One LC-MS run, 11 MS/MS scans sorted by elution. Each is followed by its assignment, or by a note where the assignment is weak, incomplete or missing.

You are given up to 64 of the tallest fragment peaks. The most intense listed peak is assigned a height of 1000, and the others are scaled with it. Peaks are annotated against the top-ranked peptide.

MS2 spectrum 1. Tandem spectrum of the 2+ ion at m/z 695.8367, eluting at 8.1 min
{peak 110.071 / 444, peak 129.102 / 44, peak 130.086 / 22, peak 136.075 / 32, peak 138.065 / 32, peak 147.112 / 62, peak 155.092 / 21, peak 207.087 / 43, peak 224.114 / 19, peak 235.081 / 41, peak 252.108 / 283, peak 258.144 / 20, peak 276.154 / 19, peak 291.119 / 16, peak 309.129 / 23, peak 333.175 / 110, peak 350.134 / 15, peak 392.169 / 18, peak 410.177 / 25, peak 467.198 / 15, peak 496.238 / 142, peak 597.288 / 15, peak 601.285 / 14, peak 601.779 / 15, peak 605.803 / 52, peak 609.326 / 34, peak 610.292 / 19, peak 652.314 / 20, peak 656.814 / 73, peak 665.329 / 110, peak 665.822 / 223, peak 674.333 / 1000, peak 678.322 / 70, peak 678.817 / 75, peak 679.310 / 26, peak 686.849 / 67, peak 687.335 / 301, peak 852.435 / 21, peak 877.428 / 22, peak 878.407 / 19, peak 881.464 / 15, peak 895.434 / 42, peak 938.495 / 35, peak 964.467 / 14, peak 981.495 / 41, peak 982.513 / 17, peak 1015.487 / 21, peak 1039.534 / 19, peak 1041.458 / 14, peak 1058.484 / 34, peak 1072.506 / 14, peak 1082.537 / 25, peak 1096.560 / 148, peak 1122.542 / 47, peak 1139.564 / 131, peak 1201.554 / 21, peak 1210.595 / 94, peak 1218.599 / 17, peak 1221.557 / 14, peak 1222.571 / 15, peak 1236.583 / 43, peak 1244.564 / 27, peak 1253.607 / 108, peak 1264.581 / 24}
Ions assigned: 147.112 y1+; 276.154 y2+; 333.175 y3+; 496.238 y4+; 609.326 y5+; 981.495 y9+; 1082.537 y10+; 1139.564 y11+; 1253.607 y12+; 252.108 b2+; 309.129 b3+; 410.177 b4+; 467.198 b5+; 895.434 b9+; 1244.564 b12+; 129.102 y1-H2O+; 130.086 y1-NH3+; 258.144 y2-H2O+; 964.467 y9-NH3+; 1122.542 y11-NH3+; 1236.583 y12-NH3+; 235.081 b2-NH3+; 291.119 b3-H2O+; 392.169 b4-H2O+; 877.428 b9-H2O+; 878.407 b9-NH3+; 224.114 a2+; 350.134 internal YGE; 110.071 immonium H; 136.075 immonium Y
Top candidate: HNGTGGK[Carbamyl]SIYGEK (prob. 0.65); alternatively other (prob. 0.35)

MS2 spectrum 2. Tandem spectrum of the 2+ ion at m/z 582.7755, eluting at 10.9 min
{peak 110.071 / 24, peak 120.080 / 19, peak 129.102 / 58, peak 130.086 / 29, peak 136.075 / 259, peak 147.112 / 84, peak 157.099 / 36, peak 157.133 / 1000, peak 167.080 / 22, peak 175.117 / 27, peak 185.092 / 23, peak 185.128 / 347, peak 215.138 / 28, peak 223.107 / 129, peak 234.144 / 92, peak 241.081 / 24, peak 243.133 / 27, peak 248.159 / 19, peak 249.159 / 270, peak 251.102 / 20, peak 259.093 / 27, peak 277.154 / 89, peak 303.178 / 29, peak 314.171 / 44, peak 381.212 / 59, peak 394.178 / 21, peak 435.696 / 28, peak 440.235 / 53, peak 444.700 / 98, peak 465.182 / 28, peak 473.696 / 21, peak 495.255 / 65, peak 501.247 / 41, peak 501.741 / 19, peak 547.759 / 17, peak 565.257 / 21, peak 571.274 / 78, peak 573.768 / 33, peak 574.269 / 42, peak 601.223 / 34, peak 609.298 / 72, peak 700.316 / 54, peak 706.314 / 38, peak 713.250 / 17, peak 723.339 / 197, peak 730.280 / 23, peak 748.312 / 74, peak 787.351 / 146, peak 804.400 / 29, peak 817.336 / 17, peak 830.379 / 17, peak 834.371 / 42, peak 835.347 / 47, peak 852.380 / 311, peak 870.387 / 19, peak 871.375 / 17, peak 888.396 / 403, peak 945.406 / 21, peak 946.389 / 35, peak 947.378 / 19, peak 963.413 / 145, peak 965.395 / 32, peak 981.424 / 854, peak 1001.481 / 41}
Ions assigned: 175.117 y1+; 303.178 y3+; 440.235 y4+; 571.274 y5+; 700.316 y6+; 787.351 y7+; 394.178 y7++; 888.396 y8+; 444.700 y8++; 1001.481 y9+; 501.247 y9++; 277.154 b2+; 870.387 y8-H2O+; 871.375 y8-NH3+; 435.696 y8-H2O++; 249.159 a2+; 573.768 precursor-H2O++; 110.071 immonium H; 136.075 immonium Y; 574.269 precursor-H2O++ 13C
Top candidate: YLTSEMHGAR (prob. 0.99)
From protein: von Willebrand factor (VWF, P04275)

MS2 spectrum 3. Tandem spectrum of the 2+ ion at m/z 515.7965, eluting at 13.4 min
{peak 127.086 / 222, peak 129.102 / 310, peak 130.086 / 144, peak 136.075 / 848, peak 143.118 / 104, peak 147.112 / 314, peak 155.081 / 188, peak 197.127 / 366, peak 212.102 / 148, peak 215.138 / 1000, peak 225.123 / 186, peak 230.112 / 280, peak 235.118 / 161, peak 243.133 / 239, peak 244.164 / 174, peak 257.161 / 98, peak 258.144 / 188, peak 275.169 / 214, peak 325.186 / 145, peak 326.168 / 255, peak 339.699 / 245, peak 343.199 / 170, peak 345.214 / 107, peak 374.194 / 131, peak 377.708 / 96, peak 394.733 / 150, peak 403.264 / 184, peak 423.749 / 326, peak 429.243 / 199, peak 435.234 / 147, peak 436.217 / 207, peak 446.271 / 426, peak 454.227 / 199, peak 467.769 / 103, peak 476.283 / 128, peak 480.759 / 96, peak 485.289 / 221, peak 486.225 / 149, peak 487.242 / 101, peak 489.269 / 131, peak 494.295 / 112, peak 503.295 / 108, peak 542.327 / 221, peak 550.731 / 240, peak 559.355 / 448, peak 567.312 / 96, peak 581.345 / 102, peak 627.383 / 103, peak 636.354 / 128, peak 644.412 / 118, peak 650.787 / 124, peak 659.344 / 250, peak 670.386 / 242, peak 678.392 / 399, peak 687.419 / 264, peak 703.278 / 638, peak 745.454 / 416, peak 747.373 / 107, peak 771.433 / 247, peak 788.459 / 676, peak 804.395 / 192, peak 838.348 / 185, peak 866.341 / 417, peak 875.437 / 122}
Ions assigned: 147.112 y1+; 275.169 y2+; 446.271 y3+; 559.355 y4+; 687.419 y5+; 788.459 y6+; 394.733 y6++; 243.133 b2+; 129.102 y1-H2O+; 130.086 y1-NH3+; 257.161 y2-H2O+; 258.144 y2-NH3+; 429.243 y3-NH3+; 542.327 y4-NH3+; 670.386 y5-NH3+; 771.433 y6-NH3+; 225.123 b2-H2O+; 326.168 b3-H2O+; 454.227 b4-H2O+; 567.312 b5-H2O+; 215.138 a2+; 325.186 internal LTQ-H2O; 343.199 internal LTQ
Top candidate: ELTQIK[Carbamyl]QK (prob. 0.90)

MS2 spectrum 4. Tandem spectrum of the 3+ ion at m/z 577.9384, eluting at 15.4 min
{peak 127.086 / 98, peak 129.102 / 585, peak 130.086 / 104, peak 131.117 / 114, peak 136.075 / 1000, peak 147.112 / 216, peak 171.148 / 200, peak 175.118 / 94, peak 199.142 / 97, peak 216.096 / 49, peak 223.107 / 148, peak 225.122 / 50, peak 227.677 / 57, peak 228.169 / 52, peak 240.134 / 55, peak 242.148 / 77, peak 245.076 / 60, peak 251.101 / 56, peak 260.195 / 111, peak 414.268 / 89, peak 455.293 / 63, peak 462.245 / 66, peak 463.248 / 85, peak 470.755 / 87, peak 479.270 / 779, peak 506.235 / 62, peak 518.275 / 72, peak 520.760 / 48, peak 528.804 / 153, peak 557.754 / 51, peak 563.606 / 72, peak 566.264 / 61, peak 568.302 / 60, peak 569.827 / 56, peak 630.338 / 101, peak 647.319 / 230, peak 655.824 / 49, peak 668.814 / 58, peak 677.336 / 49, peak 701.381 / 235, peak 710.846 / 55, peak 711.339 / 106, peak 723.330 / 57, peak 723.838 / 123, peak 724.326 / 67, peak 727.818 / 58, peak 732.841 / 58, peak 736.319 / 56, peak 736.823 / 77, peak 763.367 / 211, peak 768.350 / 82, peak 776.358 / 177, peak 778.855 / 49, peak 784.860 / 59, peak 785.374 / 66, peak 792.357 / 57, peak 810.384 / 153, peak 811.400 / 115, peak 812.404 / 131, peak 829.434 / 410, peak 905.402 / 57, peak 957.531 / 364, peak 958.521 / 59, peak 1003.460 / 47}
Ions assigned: 147.112 y1+; 260.195 y2+; 518.275 y4+; 647.319 y5+; 810.384 y6+; 677.336 y10++; 784.860 y12++; 251.101 b2+; 129.102 y1-H2O+; 130.086 y1-NH3+; 668.814 y10-NH3++; 732.841 y11-NH3++; 776.358 y12-NH3++; 905.402 b7-NH3+; 223.107 a2+; 136.075 immonium Y
Top candidate: YSQKEDK[Carbamyl]YEEEIK (prob. 0.60); alternatively YSQK[Carbamyl]EDKYEEEIK (prob. 0.15); alternatively [Carbamyl]-YSQKEDKYEEEIK (prob. 0.10); alternatively other (prob. 0.15)
Localization is not certain.
From protein: Tropomyosin alpha-3 chain (TPM3, P06753)

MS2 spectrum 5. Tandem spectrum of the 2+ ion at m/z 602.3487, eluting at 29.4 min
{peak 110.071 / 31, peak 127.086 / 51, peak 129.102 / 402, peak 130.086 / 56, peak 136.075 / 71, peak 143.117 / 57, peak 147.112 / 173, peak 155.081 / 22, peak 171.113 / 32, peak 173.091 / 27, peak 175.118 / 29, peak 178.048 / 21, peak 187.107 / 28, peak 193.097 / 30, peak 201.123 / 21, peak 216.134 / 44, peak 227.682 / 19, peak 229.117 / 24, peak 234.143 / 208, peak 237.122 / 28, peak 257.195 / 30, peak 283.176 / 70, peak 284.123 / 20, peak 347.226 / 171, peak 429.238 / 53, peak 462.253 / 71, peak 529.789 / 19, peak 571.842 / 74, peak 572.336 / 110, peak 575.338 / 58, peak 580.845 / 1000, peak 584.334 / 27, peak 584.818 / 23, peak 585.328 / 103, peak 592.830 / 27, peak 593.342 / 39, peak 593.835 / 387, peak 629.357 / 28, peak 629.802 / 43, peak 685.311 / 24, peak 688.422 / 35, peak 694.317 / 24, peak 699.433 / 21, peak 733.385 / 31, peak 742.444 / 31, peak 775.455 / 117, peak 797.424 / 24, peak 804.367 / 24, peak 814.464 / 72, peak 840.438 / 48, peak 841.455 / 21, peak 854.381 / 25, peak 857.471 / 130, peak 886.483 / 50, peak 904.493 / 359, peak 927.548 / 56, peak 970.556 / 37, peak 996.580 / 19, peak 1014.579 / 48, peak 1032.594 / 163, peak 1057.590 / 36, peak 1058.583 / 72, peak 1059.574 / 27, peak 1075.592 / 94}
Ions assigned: 147.112 y1+; 234.143 y2+; 347.226 y3+; 462.253 y4+; 575.338 y5+; 688.422 y6+; 775.455 y7+; 904.493 y8+; 1032.594 y9+; 429.238 b3+; 629.357 b5+; 742.444 b6+; 857.471 b7+; 970.556 b8+; 1057.590 b9+; 129.102 y1-H2O+; 130.086 y1-NH3+; 216.134 y2-H2O+; 886.483 y8-H2O+; 1014.579 y9-H2O+; 283.176 b2-NH3+; 840.438 b7-NH3+; 593.342 precursor-H2O++; 593.835 precursor-NH3++; 201.123 internal SI; 229.117 internal LD
Top candidate: K[Carbamyl]KESILDLSK (prob. 0.80); alternatively other (prob. 0.20)

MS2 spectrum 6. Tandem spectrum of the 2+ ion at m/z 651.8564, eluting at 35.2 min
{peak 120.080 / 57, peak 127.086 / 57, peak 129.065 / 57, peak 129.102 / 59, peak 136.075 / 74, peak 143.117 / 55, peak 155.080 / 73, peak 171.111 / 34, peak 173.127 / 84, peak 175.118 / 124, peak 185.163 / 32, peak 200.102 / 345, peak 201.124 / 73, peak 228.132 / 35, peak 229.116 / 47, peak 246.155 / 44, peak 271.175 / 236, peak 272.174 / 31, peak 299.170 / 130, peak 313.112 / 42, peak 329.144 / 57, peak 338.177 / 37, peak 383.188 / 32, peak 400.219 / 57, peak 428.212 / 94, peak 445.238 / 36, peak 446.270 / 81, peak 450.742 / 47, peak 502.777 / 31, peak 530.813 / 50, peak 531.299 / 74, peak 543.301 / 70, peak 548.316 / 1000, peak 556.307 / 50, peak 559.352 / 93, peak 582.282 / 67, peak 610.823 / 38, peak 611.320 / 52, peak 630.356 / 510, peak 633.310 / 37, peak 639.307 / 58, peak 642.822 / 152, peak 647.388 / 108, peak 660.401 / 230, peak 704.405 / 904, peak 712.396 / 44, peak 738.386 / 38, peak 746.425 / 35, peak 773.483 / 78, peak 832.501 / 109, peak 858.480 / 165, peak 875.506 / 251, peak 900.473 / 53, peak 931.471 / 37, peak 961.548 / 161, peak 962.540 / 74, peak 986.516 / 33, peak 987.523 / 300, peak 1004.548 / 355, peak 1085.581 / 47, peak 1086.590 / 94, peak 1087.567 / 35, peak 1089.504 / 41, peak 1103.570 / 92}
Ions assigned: 175.118 y1+; 338.177 y2+; 548.316 y4+; 647.388 y5+; 704.405 y6+; 875.506 y7+; 1004.548 y8+; 502.777 y8++; 129.065 b2+; 200.102 b3+; 299.170 b4+; 428.212 b5+; 630.356 y5-NH3+; 858.480 y7-NH3+; 987.523 y8-NH3+; 1086.590 y9-NH3+; 543.301 y9-H2O++; 582.282 b6-NH3+; 639.307 b7-NH3+; 271.175 a4+; 400.219 a5+; 143.117 internal AV-CO; 171.111 internal AV; 201.124 internal VE-CO; 228.132 internal GAV; 229.116 internal VE; 136.075 immonium Y
Top candidate: AGAVEK[Carbamyl]GVPLYR (prob. 0.90)
From protein: Alpha-enolase (ENO1, P06733)

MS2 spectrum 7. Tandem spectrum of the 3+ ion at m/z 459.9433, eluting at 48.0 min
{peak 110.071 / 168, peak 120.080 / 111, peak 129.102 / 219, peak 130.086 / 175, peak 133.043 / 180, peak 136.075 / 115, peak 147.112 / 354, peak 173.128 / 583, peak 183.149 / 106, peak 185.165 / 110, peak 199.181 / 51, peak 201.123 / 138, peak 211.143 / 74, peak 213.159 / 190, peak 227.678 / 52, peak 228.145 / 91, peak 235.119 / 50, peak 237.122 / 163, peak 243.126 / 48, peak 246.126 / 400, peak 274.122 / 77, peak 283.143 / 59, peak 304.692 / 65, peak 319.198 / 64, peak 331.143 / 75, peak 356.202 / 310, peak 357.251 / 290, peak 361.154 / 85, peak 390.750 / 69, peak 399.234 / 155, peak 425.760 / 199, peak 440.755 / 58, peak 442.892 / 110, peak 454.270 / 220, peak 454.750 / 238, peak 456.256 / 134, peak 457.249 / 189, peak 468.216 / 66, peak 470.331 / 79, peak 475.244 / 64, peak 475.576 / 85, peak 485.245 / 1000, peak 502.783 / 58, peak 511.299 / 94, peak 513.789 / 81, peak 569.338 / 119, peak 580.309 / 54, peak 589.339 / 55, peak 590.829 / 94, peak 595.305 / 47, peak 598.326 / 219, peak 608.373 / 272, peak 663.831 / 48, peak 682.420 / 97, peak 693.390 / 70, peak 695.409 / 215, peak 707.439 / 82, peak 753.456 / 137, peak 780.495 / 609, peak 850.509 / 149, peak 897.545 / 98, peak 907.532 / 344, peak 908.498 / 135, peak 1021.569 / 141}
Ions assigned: 147.112 y1+; 357.251 y3+; 470.331 y4+; 780.495 y7+; 390.750 y7++; 228.145 b2+; 356.202 b3+; 485.245 b4+; 243.126 b4++; 598.326 b5+; 908.498 b8+; 454.750 b8++; 1021.569 b9+; 129.102 y1-H2O+; 130.086 y1-NH3+; 468.216 b4-NH3+; 502.783 b9-NH3++; 457.249 a4+; 454.270 precursor-NH3+++; 183.149 internal LP-CO; 211.143 internal LP
Top candidate: RAQEILS[Dehydrated]QLPIK (prob. 0.85); alternatively other (prob. 0.15)
From protein: Glutaredoxin-1 (GLRX, P35754)

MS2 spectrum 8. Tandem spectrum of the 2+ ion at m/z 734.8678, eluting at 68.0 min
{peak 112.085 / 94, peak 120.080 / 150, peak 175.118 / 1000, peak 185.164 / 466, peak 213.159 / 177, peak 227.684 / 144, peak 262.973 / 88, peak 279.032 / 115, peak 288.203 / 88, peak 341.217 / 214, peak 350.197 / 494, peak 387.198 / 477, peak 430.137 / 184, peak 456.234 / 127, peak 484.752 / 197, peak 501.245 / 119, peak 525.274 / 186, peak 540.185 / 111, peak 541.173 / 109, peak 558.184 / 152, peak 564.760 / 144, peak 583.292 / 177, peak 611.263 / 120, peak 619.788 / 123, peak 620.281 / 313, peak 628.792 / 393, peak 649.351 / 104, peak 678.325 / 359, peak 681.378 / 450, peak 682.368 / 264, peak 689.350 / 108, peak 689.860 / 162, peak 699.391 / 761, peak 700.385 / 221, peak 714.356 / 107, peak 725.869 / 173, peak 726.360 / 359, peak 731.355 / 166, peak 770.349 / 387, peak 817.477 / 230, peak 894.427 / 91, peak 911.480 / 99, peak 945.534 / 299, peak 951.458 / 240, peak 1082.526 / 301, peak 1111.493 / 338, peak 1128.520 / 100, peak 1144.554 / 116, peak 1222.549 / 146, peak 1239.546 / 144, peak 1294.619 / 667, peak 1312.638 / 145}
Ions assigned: 175.118 y1+; 387.198 y3+; 699.391 y6+; 350.197 y6++; 456.234 y8++; 484.752 y9++; 1128.520 y10+; 564.760 y10++; 628.792 y11++; 678.325 y12++; 213.159 b2+; 341.217 b3+; 501.245 b4+; 770.349 b7+; 1082.526 b10+; 1294.619 b12+; 583.292 y5-NH3+; 681.378 y6-H2O+; 682.368 y6-NH3+; 894.427 y8-NH3+; 951.458 y9-NH3+; 1111.493 y10-NH3+; 1239.546 y11-NH3+; 619.788 y11-H2O++; 620.281 y11-NH3++; 185.164 a2+; 725.869 precursor-H2O++; 726.360 precursor-NH3++; 430.137 internal C[Carbamidomethyl]GPD; 525.274 internal PDVGR; 112.085 immonium R-NH3
Top candidate: IVQC[Carbamidomethyl]GPDVGRPDR (prob. 0.99)
From protein: Transgelin (TAGLN, Q01995)

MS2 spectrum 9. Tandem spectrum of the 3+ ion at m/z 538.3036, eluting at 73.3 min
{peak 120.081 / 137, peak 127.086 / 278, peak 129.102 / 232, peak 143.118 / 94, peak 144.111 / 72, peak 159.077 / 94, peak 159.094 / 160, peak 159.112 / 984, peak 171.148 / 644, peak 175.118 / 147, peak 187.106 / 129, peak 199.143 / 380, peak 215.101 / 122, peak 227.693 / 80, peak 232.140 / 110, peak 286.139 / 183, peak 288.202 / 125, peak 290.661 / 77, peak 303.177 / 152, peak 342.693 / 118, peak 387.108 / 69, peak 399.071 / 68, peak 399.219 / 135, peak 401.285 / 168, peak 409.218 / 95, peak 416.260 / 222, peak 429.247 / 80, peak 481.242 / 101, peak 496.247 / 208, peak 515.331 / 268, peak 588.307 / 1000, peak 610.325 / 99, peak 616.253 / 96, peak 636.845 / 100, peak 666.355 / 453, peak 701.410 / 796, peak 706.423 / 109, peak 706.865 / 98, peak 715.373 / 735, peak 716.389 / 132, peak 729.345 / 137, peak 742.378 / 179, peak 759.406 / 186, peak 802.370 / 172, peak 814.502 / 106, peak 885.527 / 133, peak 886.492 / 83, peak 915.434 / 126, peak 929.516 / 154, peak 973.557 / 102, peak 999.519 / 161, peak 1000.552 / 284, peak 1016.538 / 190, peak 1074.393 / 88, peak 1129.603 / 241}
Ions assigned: 175.118 y1+; 232.140 y2+; 303.177 y3+; 416.260 y4+; 588.307 y6+; 759.406 y7+; 929.516 y9+; 1016.538 y10+; 199.143 b2+; 742.378 y7-NH3+; 999.519 y10-NH3+; 171.148 a2+; 286.139 internal VDA; 399.219 internal VDAL; 429.247 internal SGLK[Carbamyl]
Top candidate: VVVDALSGLK[Carbamyl]GDLAGR (prob. 0.90)
From protein: Creatine kinase U-type, mitochondrial (CKMT1A, P12532)

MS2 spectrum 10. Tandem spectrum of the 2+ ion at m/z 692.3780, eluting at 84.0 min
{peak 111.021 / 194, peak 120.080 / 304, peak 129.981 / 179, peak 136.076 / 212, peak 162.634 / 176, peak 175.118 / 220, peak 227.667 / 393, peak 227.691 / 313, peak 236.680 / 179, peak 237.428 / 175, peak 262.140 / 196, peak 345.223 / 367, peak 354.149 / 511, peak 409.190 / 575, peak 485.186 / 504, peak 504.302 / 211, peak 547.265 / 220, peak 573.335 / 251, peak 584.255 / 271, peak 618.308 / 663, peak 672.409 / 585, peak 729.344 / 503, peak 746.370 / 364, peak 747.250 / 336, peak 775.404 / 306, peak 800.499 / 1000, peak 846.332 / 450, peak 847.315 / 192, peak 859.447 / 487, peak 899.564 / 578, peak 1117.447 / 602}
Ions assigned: 175.118 y1+; 345.223 y3+; 573.335 y5+; 672.409 y6+; 800.499 y7+; 899.564 y8+; 354.149 b3+; 485.186 b4+; 584.255 b5+; 547.265 b10-NH3++
Top candidate: C[Pyro-carbamidomethyl]PLMVKVLDAVR (prob. 0.70); alternatively other (prob. 0.30)

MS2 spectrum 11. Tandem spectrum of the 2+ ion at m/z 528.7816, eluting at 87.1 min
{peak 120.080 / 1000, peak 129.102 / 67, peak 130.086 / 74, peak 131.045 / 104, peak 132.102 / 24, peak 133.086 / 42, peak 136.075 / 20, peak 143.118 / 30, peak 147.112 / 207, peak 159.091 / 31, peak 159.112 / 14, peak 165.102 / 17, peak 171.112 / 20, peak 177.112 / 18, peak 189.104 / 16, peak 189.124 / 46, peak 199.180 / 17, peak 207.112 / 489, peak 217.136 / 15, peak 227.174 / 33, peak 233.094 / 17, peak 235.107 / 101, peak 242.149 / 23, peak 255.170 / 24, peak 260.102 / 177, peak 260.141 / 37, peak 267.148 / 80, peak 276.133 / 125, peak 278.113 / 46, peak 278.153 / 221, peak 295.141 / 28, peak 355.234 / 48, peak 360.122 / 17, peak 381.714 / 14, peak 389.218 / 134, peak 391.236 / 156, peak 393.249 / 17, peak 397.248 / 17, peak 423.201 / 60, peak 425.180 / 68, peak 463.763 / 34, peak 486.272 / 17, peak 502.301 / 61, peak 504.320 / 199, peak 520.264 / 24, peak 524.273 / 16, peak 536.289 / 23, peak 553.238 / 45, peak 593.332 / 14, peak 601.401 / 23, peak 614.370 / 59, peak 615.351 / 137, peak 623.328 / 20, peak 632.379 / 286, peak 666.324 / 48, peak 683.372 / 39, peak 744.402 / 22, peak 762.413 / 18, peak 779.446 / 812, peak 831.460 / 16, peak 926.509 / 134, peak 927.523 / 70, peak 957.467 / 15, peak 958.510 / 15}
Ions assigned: 147.112 y1+; 278.153 y2+; 391.236 y3+; 504.320 y4+; 632.379 y5+; 779.446 y6+; 926.509 y7+; 463.763 y7++; 131.045 b1+; 278.113 b2+; 425.180 b3+; 553.238 b4+; 666.324 b5+; 129.102 y1-H2O+; 130.086 y1-NH3+; 260.141 y2-H2O+; 615.351 y5-NH3+; 762.413 y6-NH3+; 381.714 y6-NH3++; 260.102 b2-H2O+; 520.264 precursor-NH3++; 199.180 internal LL-CO; 227.174 internal LL; 242.149 internal QL; 267.148 internal FF-CO; 276.133 internal FQ; 295.141 internal FF; 355.234 internal QLL; 389.218 internal FQL; 423.201 internal FFQ; 486.272 internal QLLM; 502.301 internal FQLL; 536.289 internal FFQL; 120.080 immonium F
Top candidate: [Carbamyl]-SFFQLLMK (prob. 0.90)
From protein: Normal mucosa of esophagus-specific gene 1 protein (NMES1, Q9C002)

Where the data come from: The biological material was derived from Homo sapiens. Digestion: trypsin. The instrument in this experiment was Orbitrap Exploris 480; ions were fragmented by HCD.